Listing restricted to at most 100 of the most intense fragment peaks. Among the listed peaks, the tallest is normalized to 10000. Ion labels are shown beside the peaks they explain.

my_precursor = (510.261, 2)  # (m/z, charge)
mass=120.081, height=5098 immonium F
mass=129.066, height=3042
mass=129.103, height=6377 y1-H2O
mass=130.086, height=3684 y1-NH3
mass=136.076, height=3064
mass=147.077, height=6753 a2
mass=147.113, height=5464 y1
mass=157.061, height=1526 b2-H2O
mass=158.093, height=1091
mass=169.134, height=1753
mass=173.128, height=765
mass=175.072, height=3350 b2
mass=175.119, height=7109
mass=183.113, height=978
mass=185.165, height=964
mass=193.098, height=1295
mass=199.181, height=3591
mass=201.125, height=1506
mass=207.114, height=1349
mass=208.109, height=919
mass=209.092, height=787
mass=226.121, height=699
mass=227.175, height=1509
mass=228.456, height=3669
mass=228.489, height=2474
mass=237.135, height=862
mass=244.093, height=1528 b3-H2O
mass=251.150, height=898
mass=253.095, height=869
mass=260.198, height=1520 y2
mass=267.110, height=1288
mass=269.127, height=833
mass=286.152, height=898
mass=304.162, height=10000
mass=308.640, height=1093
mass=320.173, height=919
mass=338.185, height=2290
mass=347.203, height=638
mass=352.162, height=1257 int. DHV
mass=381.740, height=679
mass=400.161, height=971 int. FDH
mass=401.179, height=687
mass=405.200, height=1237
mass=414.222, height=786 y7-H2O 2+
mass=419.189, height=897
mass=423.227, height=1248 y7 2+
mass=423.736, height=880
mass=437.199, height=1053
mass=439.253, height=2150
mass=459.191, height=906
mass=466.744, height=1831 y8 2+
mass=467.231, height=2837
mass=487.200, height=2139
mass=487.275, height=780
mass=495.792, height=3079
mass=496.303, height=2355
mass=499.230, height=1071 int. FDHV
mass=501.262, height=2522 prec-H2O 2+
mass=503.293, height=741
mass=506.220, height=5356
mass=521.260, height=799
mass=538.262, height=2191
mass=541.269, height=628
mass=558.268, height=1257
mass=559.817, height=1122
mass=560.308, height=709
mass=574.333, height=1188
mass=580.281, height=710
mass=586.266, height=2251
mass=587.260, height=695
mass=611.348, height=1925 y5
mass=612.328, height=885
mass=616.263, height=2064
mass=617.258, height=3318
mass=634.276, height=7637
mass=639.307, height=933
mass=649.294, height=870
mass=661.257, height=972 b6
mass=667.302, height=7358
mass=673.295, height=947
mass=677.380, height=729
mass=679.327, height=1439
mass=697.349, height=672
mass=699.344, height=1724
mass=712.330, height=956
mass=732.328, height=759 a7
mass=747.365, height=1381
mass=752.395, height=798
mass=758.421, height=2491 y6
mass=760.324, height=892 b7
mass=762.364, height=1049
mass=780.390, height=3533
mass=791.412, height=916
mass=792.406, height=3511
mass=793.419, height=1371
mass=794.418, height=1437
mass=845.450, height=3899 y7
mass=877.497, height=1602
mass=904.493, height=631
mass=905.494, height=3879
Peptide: SSSFDHVIK
Assignment confidence: 99%
PTMs: none
Elemental formula: C45H70N12O15
Theoretical neutral mass: 1018.5084 Da
Explained intensity: 28%
Bonds covered: 7 of 8
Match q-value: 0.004
From protein: Mitochondrial carrier homolog 2 (MTCH2, Q9Y6C9)
Protein positions: 114-122
Species: Homo sapiens
Neutral mass: 1018.507 Da
Peptide ends: one end was not made by the enzyme

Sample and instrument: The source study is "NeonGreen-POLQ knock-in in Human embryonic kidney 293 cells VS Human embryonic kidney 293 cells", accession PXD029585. Sample from Homo sapiens. Sample conditions: strain: HEK-293T; material: nuclear extract; extract: mNeonGreen-Trap immunoprecipitation. The peptides result from digestion with trypsin. Instrument: Orbitrap Exploris 480 (fragmentation by HCD).